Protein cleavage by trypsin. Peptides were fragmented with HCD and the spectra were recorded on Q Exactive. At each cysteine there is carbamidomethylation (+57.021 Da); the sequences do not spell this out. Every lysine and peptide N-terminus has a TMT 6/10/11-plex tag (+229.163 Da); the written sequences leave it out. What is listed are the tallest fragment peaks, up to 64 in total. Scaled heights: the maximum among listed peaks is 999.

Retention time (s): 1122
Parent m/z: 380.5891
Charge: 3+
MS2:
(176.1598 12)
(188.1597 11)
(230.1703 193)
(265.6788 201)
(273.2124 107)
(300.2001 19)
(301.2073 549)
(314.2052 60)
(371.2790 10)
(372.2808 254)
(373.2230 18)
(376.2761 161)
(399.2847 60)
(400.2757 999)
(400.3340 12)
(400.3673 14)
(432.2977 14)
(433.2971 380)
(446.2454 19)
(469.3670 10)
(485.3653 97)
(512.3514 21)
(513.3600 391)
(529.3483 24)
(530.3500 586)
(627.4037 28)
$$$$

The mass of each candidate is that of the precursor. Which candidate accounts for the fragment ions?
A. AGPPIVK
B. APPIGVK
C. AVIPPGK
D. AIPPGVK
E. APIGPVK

(C)
b and y ion matches: 2 for A, 2 for B, 9 for C, 2 for D and 2 for E.

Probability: 99%
Ion assignments:
  376.2761 y1
  433.2971 y2
  530.3500 y3
  265.6788 y3(2+)
  627.4037 y4
  314.2052 y4(2+)
  301.2073 b1
  400.2757 b2
  513.3600 b3
  273.2124 a1
  372.2808 a2
  485.3653 a3
  230.1703 tag ion